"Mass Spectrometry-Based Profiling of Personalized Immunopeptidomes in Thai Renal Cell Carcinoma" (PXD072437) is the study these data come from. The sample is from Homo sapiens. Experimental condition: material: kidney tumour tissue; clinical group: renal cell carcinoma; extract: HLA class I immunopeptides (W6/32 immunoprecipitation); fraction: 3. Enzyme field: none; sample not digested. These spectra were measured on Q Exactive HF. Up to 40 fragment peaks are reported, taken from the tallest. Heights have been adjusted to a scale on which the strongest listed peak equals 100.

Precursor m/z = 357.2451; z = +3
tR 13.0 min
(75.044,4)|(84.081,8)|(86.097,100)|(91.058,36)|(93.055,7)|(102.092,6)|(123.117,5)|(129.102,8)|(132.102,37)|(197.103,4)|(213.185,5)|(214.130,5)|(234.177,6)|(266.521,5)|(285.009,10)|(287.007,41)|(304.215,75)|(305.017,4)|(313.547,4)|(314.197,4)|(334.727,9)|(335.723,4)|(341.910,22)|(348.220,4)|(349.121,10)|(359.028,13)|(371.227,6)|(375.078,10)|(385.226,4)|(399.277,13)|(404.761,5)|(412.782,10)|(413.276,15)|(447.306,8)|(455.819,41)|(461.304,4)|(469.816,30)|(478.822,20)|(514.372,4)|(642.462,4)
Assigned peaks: y1 +L 132.102, y4 +RLL 514.372, y5 +K 642.462, b2 +GR 214.130, b7++ 413.276, b8++ +L 469.816, b2-NH3 197.103, b6-NH3++ 348.220, b7-NH3++ 404.761, b8-NH3++ 461.304, Imm-K-NH3 84.081, Imm-L/I 86.097
Best hit: GRITKRLLL
Match confidence: 99%
PTMs: none | Elemental formula: C48H92N16O11 | Monoisotopic mass: 1068.7131 Da | Mass error: +0.3 ppm | Share of listed intensity explained: 36% | Bond coverage: 5 of 8 | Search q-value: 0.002 | From protein: N-terminal Xaa-Pro-Lys N-methyltransferase 1 (NTMT1, Q9BV86) | Residues: 73-81 | Organism: Homo sapiens | Precursor neutral mass: 1068.713 Da | Residues whose order the peaks leave open: G1-R2, I3-T4, R6-L7